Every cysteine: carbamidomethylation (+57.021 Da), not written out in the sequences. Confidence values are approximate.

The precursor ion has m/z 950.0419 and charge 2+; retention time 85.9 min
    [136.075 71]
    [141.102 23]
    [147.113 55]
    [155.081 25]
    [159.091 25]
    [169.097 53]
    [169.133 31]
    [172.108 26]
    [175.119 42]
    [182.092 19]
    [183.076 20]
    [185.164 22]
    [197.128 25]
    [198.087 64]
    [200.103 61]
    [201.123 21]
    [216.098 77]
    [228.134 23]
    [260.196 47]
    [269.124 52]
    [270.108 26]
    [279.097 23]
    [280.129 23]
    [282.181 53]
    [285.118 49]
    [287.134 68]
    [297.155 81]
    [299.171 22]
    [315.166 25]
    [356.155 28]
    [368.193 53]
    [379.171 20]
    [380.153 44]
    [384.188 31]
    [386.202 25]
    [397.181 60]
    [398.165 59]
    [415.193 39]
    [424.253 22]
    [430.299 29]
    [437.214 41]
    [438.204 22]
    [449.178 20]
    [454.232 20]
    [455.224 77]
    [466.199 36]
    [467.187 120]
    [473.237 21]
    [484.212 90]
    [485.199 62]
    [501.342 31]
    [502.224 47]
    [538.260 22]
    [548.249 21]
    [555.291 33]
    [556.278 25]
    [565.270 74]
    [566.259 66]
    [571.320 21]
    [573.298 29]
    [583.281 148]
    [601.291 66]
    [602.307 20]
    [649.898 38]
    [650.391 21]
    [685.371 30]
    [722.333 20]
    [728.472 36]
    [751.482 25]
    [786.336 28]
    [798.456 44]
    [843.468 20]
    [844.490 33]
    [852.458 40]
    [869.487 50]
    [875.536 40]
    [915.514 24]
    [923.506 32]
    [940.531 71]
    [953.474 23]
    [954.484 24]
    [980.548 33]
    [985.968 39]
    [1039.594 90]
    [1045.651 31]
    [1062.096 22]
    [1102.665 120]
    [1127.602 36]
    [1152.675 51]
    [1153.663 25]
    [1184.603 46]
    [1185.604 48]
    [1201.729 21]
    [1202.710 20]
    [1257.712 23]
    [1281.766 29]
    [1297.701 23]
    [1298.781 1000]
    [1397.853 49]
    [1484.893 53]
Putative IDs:
#1 QASQSVPVGGIFNLAAVLK - secure
Chemical formula: C86H143N23O25; Share of listed intensity explained: 57%; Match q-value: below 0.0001; Measured neutral mass: 1898.069 Da
Assigned peaks: y1 at 147.113 | VP-28 internal at 169.133 | a2 at 172.108 | b2-18 at 182.092 | b2-17 at 183.076 | VP internal at 197.128 | SQ-18 internal at 198.087 | b2 at 200.103 | SQ internal at 216.098 | NL internal at 228.134 | y2 at 260.196 | b3-18 at 269.124 | b3-17 at 270.108 | b3 at 287.134 | QSV-18 internal at 297.155 | NLA internal at 299.171 | QSV internal at 315.166 | b4-18 at 397.181 | b4-17 at 398.165 | b4 at 415.193 | PVGGI internal at 424.253 | y4 at 430.299 | b5-18 at 484.212 | b5-17 at 485.199 | y5 at 501.342 | b5 at 502.224 | PVGGIF internal at 571.320 | a6 at 573.298 | b6-18 at 583.281 | b6 at 601.291 | y13(2+) at 649.898 | y7 at 728.472 | y16-17(2+) at 798.456 | y8 at 875.536 | y10 at 1045.651 | y11 at 1102.665 | y12 at 1201.729 | y13-17 at 1281.766 | y13 at 1298.781 | y14 at 1397.853 | y15 at 1484.893

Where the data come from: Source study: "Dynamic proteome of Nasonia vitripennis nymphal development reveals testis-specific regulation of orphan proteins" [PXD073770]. Sample source (organism): Nasonia vitripennis. The peptides result from digestion with trypsin. The instrument in this experiment was Q Exactive HF.